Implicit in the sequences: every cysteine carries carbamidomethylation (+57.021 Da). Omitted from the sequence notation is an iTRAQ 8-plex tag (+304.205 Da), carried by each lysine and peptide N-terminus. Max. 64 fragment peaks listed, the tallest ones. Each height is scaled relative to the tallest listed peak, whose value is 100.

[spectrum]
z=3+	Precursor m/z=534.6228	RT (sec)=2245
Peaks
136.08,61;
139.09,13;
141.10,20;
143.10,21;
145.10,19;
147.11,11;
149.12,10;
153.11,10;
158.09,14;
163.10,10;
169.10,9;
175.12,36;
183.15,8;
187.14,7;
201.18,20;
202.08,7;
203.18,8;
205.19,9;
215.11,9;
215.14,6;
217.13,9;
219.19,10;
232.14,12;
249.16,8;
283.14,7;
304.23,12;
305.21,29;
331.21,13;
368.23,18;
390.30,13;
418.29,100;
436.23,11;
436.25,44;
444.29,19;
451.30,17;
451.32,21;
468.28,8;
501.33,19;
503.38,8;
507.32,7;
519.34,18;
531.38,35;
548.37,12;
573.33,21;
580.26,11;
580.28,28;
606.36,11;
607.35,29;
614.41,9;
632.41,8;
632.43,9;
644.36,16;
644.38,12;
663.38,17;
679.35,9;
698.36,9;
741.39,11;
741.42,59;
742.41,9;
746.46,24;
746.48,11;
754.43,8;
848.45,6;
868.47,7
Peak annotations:
175.12 → y1
232.14 → y2
331.21 → y3
444.29 → y4
607.35 → y5
754.43 → y6
868.47 → y7
436.25 → b1
606.36 → b3
663.38 → b4
848.45 → b6
158.09 → y1-NH3
215.11 → y2-NH3
507.32 → a2
136.08 → Imm-Y
305.21 → tag ion
ID: MVAGANFYIVGR
Estimated probability: 90%
Modified residues: only the fixed ones | Chemical formula: C66[13C]7H116N19[15N]O18S | Explained intensity: 30% | Protein match: Uncharacterized protein (PAPSS1, A0ABI7ZHP6)

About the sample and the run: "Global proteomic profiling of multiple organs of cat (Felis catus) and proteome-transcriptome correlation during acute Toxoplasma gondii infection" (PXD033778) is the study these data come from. The sample derives from Felis catus. Experimental condition: time: 7 days post-infection. Cleaved with trypsin. Acquisition was done on TripleTOF 5600.